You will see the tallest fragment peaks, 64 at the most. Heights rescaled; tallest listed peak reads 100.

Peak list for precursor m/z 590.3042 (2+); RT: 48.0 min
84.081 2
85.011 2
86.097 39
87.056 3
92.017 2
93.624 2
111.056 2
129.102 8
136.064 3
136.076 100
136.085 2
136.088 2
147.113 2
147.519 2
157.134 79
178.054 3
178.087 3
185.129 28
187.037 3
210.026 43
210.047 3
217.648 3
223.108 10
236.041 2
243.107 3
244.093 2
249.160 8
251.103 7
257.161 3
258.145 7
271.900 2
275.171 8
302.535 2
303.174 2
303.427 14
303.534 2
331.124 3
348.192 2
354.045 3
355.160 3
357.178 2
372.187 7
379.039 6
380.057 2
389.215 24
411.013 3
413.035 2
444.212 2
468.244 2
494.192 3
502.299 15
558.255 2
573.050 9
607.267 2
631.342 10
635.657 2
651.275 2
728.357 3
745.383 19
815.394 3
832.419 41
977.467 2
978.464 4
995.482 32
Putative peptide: ALYSNELNQK (99%)
Modified residues: none; Formula: C51H82N14O18; Matched intensity: 77%; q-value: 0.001; Protein match: M-phase phosphoprotein 6 (Dvir\GJ16137, B4MDN7); Protein positions: 37-46; Precursor neutral mass: 1178.594 Da; Residues whose order the peaks leave open: A1-L2
Ions assigned:
84.081 2 immonium K-NH3
85.011 2 ?
86.097 39 immonium L/I
87.056 3 immonium N
92.017 2 ?
93.624 2 ?
111.056 2 ?
129.102 8 y1-H2O
136.064 3 ?
136.076 100 immonium Y
136.085 2 ?
136.088 2 ?
147.113 2 y1
147.519 2 ?
157.134 79 a2
178.054 3 ?
178.087 3 ?
185.129 28 b2
187.037 3 ?
210.026 43 ?
210.047 3 ?
217.648 3 ?
223.108 10 internal-YS-CO
236.041 2 ?
243.107 3 internal-NQ
244.093 2 internal-NE
249.160 8 ?
251.103 7 internal-YS
257.161 3 y2-H2O
258.145 7 y2-NH3
271.900 2 ?
275.171 8 y2
302.535 2 ?
303.174 2 ?
303.427 14 ?
303.534 2 ?
331.124 3 internal-SNE
348.192 2 b3
354.045 3 ?
355.160 3 ?
357.178 2 internal-NEL
372.187 7 y3-NH3
379.039 6 ?
380.057 2 ?
389.215 24 y3
411.013 3 ?
413.035 2 ?
444.212 2 internal-SNEL
468.244 2 ?
494.192 3 internal-YSNE
502.299 15 y4
558.255 2 ?
573.050 9 ?
607.267 2 ?
631.342 10 y5
635.657 2 ?
651.275 2 ?
728.357 3 y6-NH3
745.383 19 y6
815.394 3 y7-NH3
832.419 41 y7
977.467 2 y8-H2O
978.464 4 y8-NH3
995.482 32 y8

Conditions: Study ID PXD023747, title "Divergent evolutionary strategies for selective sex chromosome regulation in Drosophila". Source species: Drosophila virilis. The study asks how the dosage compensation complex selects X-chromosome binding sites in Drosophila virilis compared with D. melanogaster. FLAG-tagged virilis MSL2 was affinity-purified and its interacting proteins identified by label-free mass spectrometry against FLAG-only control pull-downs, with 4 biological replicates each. FLAG pull-down; on-bead trypsin digestion, reduction, alkylation, desalting; Ultimate 3000 nanoLC, 15 cm ReproSil C18-AQ column, 50-min acetonitrile gradient; Q Exactive HF, data-dependent top-10 acquisition, label-free. Sample conditions: treatment: FLAG-only control pull-down; extract: anti-FLAG affinity purification, on-bead tryptic digest. The digestion used trypsin. Mass spectrometer Q Exactive HF, fragmentation HCD.